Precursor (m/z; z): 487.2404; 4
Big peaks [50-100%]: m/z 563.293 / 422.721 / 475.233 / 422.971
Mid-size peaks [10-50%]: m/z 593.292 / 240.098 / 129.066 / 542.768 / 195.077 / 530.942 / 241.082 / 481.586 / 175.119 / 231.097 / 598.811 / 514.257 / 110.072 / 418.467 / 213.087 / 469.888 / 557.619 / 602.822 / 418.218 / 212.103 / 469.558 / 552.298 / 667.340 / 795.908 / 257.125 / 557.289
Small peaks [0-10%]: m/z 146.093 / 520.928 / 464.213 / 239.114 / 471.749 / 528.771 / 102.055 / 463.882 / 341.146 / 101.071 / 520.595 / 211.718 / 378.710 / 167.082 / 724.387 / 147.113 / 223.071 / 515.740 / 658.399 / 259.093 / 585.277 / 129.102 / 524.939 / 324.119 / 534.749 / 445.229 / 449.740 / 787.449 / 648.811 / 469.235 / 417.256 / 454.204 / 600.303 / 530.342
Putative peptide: EEPGSLHSGHQEQLNRK (prob. 99%)
Mods: none; Elemental formula: C80H128N28O29; Calculated mass: 1944.9402 Da; Precursor error: -4.0 ppm; Backbone bonds with an ion: 9 of 16; Protein match: Zinc finger protein with KRAB and SCAN domains 2 (ZKSCAN2, Q63HK3); Order not shown by the fragments: G4-L6, S8-Q11, N15-R16
Ions assigned:
147.113	y1
417.256	y3
530.342	y4
658.399	y5
787.449	y6
598.811	y10++
667.340	y11++
445.229	y11+++
795.908	y14++
530.942	y14+++
563.293	y15+++
422.721	y15++++
259.093	b2
129.102	y1-H2O
449.740	y7-NH3++
241.082	b2-H2O
102.055	a1
231.097	a2
101.071	imm Q
110.072	imm H
422.971	y15++++ M+1

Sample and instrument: The specimen is from Homo sapiens. Conditions of this sample: strain: U2OS; material: cells; method: Q Exactive HF; fraction: F1. The peptides come from proteins digested with trypsin. Spectra were acquired by HCD fragmentation.